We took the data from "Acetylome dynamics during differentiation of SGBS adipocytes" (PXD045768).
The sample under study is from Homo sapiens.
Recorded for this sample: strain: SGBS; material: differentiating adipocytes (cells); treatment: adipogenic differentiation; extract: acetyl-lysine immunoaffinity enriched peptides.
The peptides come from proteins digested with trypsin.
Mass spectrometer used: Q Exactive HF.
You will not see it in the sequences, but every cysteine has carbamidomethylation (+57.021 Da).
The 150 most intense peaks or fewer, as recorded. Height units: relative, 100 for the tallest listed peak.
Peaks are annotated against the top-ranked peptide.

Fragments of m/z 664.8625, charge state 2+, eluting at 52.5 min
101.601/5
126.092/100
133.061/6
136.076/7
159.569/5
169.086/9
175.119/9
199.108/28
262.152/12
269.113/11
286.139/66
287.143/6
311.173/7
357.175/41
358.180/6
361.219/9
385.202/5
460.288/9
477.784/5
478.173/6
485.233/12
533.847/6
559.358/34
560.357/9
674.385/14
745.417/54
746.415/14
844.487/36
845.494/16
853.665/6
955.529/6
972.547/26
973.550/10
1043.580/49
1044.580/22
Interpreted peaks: {"126.092": "immonium K(ac)-NH3", "286.139": "b2", "745.417": "y7", "1043.580": "y10", "357.175": "b3", "844.487": "y8", "559.358": "y5", "972.547": "y9", "1044.580": "y10 iso1", "845.494": "y8 iso1", "674.385": "y6", "746.415": "y7 iso1", "262.152": "y2", "485.233": "b4", "269.113": "b2-NH3", "973.550": "y9 iso1", "560.357": "y5 iso1", "361.219": "y3", "175.119": "y1", "460.288": "y4", "955.529": "y9-NH3", "287.143": "b2 iso1", "358.180": "b3 iso1"}
Proposed peptide: DK[Acetyl]AQVADVVVSR
Match probability: 99%
Molecular formula: C56H97N17O20
Theoretical neutral mass: 1327.7096 Da
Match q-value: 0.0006
Order not shown by the fragments: D1-K2